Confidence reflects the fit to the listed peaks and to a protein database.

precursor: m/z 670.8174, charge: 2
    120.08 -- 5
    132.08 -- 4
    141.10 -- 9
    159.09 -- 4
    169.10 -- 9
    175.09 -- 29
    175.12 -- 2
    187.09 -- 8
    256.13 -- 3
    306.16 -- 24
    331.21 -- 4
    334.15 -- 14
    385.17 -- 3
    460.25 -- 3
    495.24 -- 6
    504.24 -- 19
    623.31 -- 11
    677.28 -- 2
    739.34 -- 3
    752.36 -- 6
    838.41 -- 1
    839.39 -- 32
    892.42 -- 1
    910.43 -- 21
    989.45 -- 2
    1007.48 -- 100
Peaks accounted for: 175.12 is y1, 331.21 is y3, 460.25 is y4, 623.31 is y5, 752.36 is y6, 839.39 is y7, 910.43 is y8, 1007.48 is y9, 504.24 is y9++, 334.15 is b2, 892.42 is y8-H2O, 495.24 is y9-H2O++, 306.16 is a2, 141.10 is internal PA-CO, 169.10 is internal PA, 256.13 is internal PAS, 385.17 is internal PASE, 677.28 is internal PASEYE, 159.09 is immonium W
Call: FWPASEYEVGR
Posterior probability: 99%
Mods: none; Calculated mass: 1339.6197 Da; Error: +0.4 ppm; Bonds covered: 8 of 10; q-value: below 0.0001; Protein's organism: Sordaria macrospora

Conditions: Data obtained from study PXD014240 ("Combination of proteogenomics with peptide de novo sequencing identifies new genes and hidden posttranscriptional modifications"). Derived from Sordaria macrospora. Conditions of this sample: strain: R19027 (wild type); genotype: wild type; genome: PRJNA391581; material: mycelium; time: 7 days; medium: BMM liquid medium; method: trypsin digestion, pH 8. Cleavage enzyme: trypsin.